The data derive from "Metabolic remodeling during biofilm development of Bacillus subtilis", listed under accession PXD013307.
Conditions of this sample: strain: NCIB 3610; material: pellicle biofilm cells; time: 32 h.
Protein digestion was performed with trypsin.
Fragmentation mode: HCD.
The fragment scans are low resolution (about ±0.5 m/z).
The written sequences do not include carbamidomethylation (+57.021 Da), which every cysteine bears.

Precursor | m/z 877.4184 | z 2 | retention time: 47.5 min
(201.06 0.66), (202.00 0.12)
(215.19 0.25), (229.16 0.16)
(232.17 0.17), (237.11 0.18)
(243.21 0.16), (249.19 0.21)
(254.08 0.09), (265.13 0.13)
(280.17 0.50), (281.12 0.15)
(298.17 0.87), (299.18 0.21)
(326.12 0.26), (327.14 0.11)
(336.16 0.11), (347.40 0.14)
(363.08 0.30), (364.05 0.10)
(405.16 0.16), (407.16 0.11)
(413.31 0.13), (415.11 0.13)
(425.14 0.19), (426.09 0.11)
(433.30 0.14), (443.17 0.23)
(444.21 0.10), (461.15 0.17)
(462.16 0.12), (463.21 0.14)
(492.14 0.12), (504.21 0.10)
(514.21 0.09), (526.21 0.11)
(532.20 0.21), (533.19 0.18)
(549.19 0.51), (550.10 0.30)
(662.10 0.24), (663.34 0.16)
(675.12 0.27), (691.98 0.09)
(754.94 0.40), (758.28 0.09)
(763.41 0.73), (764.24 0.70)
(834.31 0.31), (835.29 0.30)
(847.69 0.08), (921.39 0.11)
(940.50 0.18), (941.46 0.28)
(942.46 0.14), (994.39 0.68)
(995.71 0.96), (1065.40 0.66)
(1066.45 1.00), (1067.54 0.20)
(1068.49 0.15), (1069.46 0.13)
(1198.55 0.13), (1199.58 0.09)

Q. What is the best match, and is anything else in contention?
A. DIPVTYACATLGEMGR (confidence 99%)

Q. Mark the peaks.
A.
201.06 → a2
229.16 → b2
232.17 → y2
298.17 → a3
326.12 → b3
363.08 → y3
364.05 → y3 M+1
407.16 → b4-H2O
425.14 → b4
492.14 → y4
526.21 → b5
532.20 → y5-NH3
549.19 → y5
763.41 → y7 or y14^2
834.31 → y8
994.39 → y9
1065.40 → y10

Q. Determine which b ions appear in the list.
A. b2, b3, b4 and b5.

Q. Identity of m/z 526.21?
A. Identity of m/z 526.21: b5 - the first 5 residues (DIPVT), charge 1+.

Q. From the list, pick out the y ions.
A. y2, y3, y4, y5, y8, y9 and y10.